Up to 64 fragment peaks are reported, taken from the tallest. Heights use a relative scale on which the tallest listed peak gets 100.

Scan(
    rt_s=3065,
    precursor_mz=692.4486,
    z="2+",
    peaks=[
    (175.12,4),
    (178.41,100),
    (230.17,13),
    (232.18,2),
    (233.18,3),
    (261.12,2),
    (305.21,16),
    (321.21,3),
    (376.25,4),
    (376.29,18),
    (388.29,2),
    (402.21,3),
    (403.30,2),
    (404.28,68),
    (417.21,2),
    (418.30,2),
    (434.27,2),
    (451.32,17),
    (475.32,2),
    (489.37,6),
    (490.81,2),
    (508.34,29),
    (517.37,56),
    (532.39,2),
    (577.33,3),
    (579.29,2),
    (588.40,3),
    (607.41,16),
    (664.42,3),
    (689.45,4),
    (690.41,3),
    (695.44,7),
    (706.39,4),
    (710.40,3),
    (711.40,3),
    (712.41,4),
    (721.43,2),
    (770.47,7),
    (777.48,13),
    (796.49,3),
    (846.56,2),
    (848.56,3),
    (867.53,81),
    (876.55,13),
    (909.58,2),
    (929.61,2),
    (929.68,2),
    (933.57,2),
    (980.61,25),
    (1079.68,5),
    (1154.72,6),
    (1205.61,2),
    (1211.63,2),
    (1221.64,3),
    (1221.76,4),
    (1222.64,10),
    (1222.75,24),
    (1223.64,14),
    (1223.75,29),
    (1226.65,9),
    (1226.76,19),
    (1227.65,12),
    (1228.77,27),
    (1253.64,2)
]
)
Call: [+304.2071]-VLPYVGK[+304.2071]
Estimated probability: 0.99
Not ruled out: nothing close
PTMs: a TMTpro tag on the N-terminus and a TMTpro tag on K7
Chemical formula: C54[13C]14H112N10[15N]4O15
Error: +3.2 ppm
Matched intensity: 51%
Backbone bonds with an ion: 6 of 6
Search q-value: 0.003
Protein: Serpin B6 (SERPINB6, P35237)
Taxon: Homo sapiens
Observed mass: 1382.883 Da
Order not fixed by the main ion series: none
Marked peaks: {"451.32": "y(1)", "508.34": "y(2)", "607.41": "y(3)", "770.47": "y(4)", "867.53": "y(5)", "434.27": "y(5)^2", "980.61": "y(6)", "490.81": "y(6)^2", "404.28": "b(1)", "517.37": "b(2)", "777.48": "b(4)", "876.55": "b(5)", "933.57": "b(6)", "376.29": "a(1)", "489.37": "a(2)", "848.56": "a(5)", "261.12": "internal PY", "417.21": "internal PYVG", "305.21": "intact tag"}

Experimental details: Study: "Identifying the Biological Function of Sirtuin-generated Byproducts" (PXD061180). Origin (species): Homo sapiens. Peptides were generated by digestion with trypsin. Acquisition details: instrument Orbitrap Fusion Lumos, fragmentation HCD.